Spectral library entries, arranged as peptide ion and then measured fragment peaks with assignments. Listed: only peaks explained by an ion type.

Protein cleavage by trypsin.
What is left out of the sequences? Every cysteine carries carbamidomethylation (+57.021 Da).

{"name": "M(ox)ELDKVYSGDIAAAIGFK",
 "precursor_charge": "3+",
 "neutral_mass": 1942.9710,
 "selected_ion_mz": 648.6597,
 "mz_array": [351.202,390.162,395.738,423.148,464.283,535.318,568.745,577.751,578.250,606.352,633.285,677.393,732.353,790.475,834.444,895.422,905.513,1049.563],
 "intensity_array": [15,20,10,6,18,37,9,36,39,40,6,100,22,13,19,9,7,10],
 "ion": ["y3+","b3+","y8++","internal-YSGD","y4+","y5+","b10-H2O++","b10++","b10++ M+1","y6+","b5+","y7+","b6+","y8+","y16++","b7+","y9+","y11+"]}
How sure: confident

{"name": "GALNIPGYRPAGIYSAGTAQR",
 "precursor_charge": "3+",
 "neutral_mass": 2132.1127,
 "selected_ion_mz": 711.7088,
 "mz_array": [339.162,356.188,452.245,469.273,474.239,532.273,596.305,603.315,665.837,690.344,755.888,784.399,824.414,853.404,1664.842,1777.922,1891.970],
 "intensity_array": [2,11,6,17,2,2,1,2,1,3,3,2,1,1,100,6,10],
 "ion": ["b4-NH3+","b4+","b5-NH3+","b5+","internal-PGYR","y5+","y12++","y6+","y13-NH3++","y7+","y14++","y15++","y16-NH3++","y8+","y16+","y17+","y18+"]}
How sure: confident

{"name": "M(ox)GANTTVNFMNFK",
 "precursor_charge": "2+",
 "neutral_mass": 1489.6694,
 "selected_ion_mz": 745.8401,
 "mz_array": [276.094,390.137,408.218,539.258,643.816,674.293,686.328,713.838,736.830,800.368,899.447,1101.532,1490.665],
 "intensity_array": [11,9,13,26,9,7,8,10,14,28,7,11,100],
 "ion": ["b3+","b4+","y3+","y4+","y11++","b7-NH3+","y5+","precursor-CH4SO++","precursor-H2O++","y6+","y7+","y9+","precursor+"]}
How sure: confident